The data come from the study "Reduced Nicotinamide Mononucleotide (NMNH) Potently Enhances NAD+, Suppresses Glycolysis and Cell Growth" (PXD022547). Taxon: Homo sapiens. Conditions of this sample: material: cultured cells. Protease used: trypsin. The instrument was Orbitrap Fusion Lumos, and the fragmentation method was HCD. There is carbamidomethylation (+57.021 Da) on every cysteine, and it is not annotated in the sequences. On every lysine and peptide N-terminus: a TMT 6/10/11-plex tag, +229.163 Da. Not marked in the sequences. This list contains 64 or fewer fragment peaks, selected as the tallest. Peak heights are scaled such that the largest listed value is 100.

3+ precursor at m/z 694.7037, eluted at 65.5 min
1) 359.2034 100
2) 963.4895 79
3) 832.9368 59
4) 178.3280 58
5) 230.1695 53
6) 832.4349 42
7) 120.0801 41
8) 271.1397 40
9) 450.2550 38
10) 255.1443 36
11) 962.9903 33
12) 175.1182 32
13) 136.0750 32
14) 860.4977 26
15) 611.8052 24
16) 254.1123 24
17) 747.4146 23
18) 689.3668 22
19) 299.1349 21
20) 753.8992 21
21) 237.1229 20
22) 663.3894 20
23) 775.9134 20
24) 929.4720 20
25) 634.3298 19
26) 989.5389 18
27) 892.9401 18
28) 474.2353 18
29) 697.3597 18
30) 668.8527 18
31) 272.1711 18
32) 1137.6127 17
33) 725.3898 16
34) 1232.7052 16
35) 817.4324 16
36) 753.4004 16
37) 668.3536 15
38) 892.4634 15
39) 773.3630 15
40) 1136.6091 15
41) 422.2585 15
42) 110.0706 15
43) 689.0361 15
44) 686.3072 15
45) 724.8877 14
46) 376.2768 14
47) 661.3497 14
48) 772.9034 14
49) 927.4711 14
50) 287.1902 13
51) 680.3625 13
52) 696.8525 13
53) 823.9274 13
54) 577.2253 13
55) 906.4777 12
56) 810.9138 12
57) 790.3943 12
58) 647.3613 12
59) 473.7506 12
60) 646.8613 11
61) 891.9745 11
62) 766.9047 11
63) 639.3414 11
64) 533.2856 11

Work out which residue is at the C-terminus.
Arginine, symbol R.

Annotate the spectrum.
* 175.1182 = y1
* 272.1711 = y2
* 533.2856 = y4
* 634.3298 = y5
* 747.4146 = y6
* 860.4977 = y7
* 989.5389 = y8
* 1136.6091 = y9
* 646.8613 = y10^2
* 287.1902 = b1
* 450.2550 = b2
* 661.3497 = b4
* 790.3943 = b5
* 473.7506 = b6^2
* 611.8052 = b8^2
* 668.3536 = b9^2
* 724.8877 = b10^2
* 832.4349 = b12^2
* 255.1443 = y2-NH3
* 773.3630 = b5-NH3
* 929.4720 = b6-NH3
* 766.9047 = b11-NH3^2
* 823.9274 = b12-NH3^2
* 422.2585 = a2
* 120.0801 = F immonium
* 136.0750 = Y immonium
* 230.1695 = tag ion
* 647.3613 = y10^2 M+1
* 668.8527 = b9^2 M+1
* 725.3898 = b10^2 M+1
* 832.9368 = b12^2 M+1
* 1137.6127 = y9 M+1

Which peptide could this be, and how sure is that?
GYPNERFELLTNFPR
Chance of being right: 0.99
Close rivals: -

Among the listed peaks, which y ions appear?
y1, y2, y4, y5, y6, y7, y8, y9 and y10.